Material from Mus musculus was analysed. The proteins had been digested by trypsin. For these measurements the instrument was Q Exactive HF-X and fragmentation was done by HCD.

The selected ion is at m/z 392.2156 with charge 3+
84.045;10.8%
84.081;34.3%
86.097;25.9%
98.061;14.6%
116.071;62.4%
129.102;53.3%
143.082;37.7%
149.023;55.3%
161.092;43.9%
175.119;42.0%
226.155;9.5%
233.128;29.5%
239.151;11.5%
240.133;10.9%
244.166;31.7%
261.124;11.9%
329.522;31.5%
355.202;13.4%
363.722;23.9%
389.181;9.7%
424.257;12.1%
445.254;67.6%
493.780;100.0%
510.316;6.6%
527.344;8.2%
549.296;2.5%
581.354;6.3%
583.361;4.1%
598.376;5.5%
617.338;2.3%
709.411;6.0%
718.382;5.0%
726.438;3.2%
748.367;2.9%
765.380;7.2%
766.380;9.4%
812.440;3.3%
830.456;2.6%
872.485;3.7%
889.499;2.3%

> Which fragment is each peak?
175.119 = y1 +R; 527.344 = y4 +PVR; 598.376 = y5 +A; 726.438 = y6 +Q; 363.722 = y6++; 889.499 = y7 +Y; 445.254 = y7++; 493.780 = y8++ +P; 329.522 = y8+++; 510.316 = y4-NH3; 581.354 = y5-NH3; 709.411 = y6-NH3; 161.092 = a2; 389.181 = int. PYQ; 84.045 = imm. Q-NH3

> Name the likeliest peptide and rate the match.
1) STPYQAPVRR	0.99